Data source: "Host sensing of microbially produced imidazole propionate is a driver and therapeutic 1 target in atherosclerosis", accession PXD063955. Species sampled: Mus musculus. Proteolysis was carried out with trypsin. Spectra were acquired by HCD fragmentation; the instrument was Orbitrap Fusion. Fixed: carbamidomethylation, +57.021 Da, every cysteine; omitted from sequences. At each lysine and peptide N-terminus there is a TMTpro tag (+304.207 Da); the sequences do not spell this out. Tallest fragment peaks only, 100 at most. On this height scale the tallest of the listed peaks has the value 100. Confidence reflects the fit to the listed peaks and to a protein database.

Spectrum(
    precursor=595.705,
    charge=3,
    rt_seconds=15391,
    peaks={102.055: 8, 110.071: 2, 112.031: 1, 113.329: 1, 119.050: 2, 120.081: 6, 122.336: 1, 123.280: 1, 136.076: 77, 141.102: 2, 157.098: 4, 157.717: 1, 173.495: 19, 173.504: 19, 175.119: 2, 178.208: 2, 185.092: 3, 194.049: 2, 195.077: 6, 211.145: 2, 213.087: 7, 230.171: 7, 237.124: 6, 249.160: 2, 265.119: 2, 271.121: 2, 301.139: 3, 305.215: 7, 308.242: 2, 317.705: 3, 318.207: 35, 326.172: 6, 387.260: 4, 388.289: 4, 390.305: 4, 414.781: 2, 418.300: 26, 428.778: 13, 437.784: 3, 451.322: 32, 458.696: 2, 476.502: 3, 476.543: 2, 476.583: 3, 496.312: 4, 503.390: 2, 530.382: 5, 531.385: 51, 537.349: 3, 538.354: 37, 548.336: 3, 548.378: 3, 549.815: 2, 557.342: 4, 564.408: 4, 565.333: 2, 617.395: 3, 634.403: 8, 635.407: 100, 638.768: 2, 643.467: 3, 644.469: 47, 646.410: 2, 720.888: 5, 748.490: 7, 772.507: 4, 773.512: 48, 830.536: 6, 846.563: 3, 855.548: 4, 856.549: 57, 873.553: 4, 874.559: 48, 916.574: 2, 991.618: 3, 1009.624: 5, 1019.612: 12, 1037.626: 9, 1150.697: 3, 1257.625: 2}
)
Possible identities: {"LLLETYLPSK": "firm, 99%"}
Modified residues: only the fixed ones; Molecular formula: C72[13C]14H143N13[15N]4O22; Matched intensity: 75%; Bonds covered: 9 of 9; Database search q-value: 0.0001; Species: Mus musculus; Measured neutral mass: 1784.093 Da; Residues whose order the peaks leave open: none
Fragment annotation:
y1 451.322
y2 538.354
y3 635.407
y3^2+ 318.207
y4 748.490
b1 418.300
b2 531.385
b3 644.469
b4 773.512
b5 874.559
b6 1037.626
y3-H2O 617.395
b5-H2O 856.549
b6-H2O 1019.612
a1 390.305
a2 503.390
a5 846.563
a6 1009.624
internal PS-CO 157.098
internal PS 185.092
internal LP 211.145
internal TY-CO 237.124
internal TY 265.119
Imm-E 102.055
Imm-Y 136.076
whole tag 305.215